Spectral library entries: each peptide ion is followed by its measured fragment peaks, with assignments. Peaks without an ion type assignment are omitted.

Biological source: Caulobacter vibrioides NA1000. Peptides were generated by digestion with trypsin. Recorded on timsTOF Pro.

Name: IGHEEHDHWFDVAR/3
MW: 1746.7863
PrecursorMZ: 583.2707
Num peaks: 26
308.175 9 b3
324.128 8 internal-GHE
345.225 26 y3
396.149 12 internal-HEE
460.249 8 y4
511.179 5 internal-EEHD
523.247 4 y8++
562.231 8 b9-H2O++
566.257 8 b5
571.242 9 b9++
577.262 7 precursor-H2O+++
591.777 8 y9++
607.320 100 y5
711.817 13 y11-H2O++
720.817 13 y11++
793.400 14 y6
817.865 15 y13++
818.348 34 b7
930.473 22 y7
1293.575 16 y10-H2O
1440.634 24 y11
1559.680 15 y12-H2O
1577.688 45 y12
1616.688 23 y13-H2O
1634.702 64 y13
1747.801 76 precursor
Posterior probability: 0.99

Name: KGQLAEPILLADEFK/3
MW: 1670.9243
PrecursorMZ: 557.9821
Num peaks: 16
294.177 6 y2
313.189 7 internal-QLA
392.146 9 internal-DEF
423.223 7 y3
427.269 11 b4
498.297 16 b5
523.293 17 y9++
538.253 10 y4
609.288 51 y5
627.344 100 b6
704.359 8 y6-H2O
722.373 94 y6
835.455 35 y7
837.477 53 b8
948.539 10 y8
950.569 12 b9
Posterior probability: 0.99

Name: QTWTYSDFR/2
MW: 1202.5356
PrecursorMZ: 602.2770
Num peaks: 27
212.102 3 b2-H2O
230.113 2 b2
260.138 4 internal-TW-CO
288.133 5 internal-TW
305.158 6 y2-NH3
322.187 81 y2
398.182 6 b3-H2O
399.166 7 b3-NH3
416.194 4 b3
437.214 9 y3
467.178 2 internal-TYSD
499.231 4 b4-H2O
500.214 10 b4-NH3
517.242 2 b4
524.247 58 y4
662.295 3 b5-H2O
669.299 4 y5-H2O
670.282 4 y5-NH3
687.310 92 y5
770.345 5 y6-H2O
788.358 100 y6
864.355 15 b7-H2O
956.419 2 y7-H2O
957.414 7 y7-NH3
974.437 65 y7
1057.472 4 y8-H2O
1075.486 13 y8
Posterior probability: 0.99